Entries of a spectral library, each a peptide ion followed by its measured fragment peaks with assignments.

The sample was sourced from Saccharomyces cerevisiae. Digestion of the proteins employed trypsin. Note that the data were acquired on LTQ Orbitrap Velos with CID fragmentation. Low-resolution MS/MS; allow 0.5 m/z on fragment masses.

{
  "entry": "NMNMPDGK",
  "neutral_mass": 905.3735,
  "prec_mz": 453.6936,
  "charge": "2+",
  "ions": [[170.02, 16], [204.10, 9, "y2"], [218.06, 18, "a2"], [229.01, 7, "b2-NH3"], [246.08, 24, "b2"], [321.14, 5], [332.25, 4], [343.13, 8, "b3-NH3"], [360.04, 9, "b3"], [381.30, 15], [391.13, 4], [393.23, 5], [394.19, 20], [395.40, 5], [396.56, 11], [397.26, 7], [398.28, 6], [399.41, 4], [401.46, 4], [404.36, 5], [405.43, 4], [407.33, 5], [408.45, 6], [409.23, 4], [410.26, 5], [412.48, 6], [413.26, 7], [415.37, 5], [416.25, 38, "y4"], [417.29, 10, "y4 13C"], [418.24, 7], [419.04, 8], [419.94, 5], [420.91, 6], [421.90, 6], [422.92, 4], [423.88, 5], [426.06, 8], [426.87, 5], [427.91, 11], [483.87, 6], [491.12, 16, "b4"], [492.16, 4, "b4 13C"], [505.26, 5], [513.52, 7], [514.39, 12], [515.24, 4], [518.85, 4], [541.26, 6], [542.51, 4], [547.25, 36, "y5"], [548.37, 8, "y5 13C"], [556.01, 4], [562.03, 7], [592.36, 5], [594.63, 6], [595.43, 6], [598.38, 7], [644.29, 6, "y6-NH3"], [661.31, 100, "y6"], [662.31, 27, "y6 13C"], [703.23, 5, "b6"], [802.32, 22], [803.33, 9]]
}
Match probability: 99%